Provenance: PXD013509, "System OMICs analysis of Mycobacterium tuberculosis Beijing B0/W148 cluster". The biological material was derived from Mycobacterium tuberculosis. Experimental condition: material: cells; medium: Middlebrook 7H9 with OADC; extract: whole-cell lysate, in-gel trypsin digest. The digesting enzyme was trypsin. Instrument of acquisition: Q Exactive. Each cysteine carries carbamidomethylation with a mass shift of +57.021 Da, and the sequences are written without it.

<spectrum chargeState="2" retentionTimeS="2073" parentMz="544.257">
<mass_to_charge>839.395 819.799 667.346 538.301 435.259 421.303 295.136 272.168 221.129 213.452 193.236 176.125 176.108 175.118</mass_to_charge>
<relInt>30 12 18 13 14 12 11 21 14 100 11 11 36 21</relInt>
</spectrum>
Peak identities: 175.118 y1 +R | 538.301 y4 +VTY | 667.346 y5 +E | 839.395 y7 +GD | 221.129 a2
Peptide candidates:
- FTGDEVTYR, firm
Mods: none
Elemental formula: C48H70N12O17
Calculated monoisotopic mass: 1086.4982 Da
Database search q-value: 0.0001
Protein match: Serine/threonine-protein kinase PknD (pknD, P9WI79)
Protein positions: 186-194
Protein's organism: Mycobacterium tuberculosis
Observed mass: 1086.499 Da